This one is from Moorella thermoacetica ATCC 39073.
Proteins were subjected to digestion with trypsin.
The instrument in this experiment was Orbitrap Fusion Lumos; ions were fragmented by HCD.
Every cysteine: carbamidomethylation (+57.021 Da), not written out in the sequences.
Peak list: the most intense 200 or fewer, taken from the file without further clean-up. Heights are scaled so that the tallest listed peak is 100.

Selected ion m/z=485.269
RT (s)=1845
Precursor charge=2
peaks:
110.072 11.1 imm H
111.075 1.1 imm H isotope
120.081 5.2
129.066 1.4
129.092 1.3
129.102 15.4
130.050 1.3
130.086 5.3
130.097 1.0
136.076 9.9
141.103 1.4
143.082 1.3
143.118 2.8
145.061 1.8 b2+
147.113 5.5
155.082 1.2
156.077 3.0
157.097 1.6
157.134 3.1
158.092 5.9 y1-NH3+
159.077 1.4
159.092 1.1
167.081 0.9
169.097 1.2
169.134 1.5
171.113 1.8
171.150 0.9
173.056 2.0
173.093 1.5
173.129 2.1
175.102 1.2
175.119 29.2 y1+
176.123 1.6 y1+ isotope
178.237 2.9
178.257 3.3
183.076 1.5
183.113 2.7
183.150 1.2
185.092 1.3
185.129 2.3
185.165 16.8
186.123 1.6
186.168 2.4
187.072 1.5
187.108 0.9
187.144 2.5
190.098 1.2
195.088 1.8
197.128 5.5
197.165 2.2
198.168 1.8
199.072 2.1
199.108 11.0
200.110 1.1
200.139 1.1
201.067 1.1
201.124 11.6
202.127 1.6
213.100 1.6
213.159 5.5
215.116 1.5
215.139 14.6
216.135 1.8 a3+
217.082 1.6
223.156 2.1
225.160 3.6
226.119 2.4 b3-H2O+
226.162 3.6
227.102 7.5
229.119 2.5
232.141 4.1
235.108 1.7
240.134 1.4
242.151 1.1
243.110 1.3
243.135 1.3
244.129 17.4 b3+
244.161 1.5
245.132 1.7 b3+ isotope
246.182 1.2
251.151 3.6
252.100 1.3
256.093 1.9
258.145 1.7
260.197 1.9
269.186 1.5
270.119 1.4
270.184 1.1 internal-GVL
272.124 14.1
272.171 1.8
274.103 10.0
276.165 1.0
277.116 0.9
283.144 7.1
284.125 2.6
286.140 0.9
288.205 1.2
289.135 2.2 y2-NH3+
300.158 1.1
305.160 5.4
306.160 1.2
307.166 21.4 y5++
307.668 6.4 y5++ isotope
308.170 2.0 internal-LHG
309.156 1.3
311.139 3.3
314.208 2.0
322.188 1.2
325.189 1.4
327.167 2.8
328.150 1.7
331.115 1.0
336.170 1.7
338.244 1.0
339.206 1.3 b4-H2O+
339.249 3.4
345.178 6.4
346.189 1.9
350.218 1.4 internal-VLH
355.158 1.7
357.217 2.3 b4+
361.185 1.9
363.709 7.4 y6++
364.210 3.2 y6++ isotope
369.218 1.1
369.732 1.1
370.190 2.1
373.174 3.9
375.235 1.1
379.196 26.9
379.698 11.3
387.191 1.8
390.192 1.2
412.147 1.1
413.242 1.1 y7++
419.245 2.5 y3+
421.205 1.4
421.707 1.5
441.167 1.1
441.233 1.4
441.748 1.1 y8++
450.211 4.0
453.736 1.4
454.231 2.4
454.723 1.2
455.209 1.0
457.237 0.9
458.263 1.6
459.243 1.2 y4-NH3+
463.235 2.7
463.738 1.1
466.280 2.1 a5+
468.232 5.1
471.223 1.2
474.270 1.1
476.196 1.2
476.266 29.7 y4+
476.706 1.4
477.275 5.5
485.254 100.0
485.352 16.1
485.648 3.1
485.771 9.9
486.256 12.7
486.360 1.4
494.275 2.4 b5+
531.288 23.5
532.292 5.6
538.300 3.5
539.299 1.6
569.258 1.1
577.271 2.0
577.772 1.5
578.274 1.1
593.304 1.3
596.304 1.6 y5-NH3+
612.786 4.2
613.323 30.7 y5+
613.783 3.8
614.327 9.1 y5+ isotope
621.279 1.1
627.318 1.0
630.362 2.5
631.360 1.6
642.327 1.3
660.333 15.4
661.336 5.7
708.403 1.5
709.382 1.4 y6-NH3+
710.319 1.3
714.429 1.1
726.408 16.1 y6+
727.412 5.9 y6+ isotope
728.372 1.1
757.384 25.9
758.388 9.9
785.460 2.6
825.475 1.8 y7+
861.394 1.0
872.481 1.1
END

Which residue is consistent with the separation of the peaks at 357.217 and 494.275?
The gap is 137.058, which matches histidine (H), residue mass 137.059.

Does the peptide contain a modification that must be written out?
No.

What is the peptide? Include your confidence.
{"SGVLHGLMR": 0.99}
Probable co-eluting peptide: LVPEGIEGR/2 at m/z 485.27, with b2+ (213.159), y2+ (232.141), y3+ (361.185), y4+ (474.270), y5+ (531.288), y6+ (660.333), y7+ (757.384)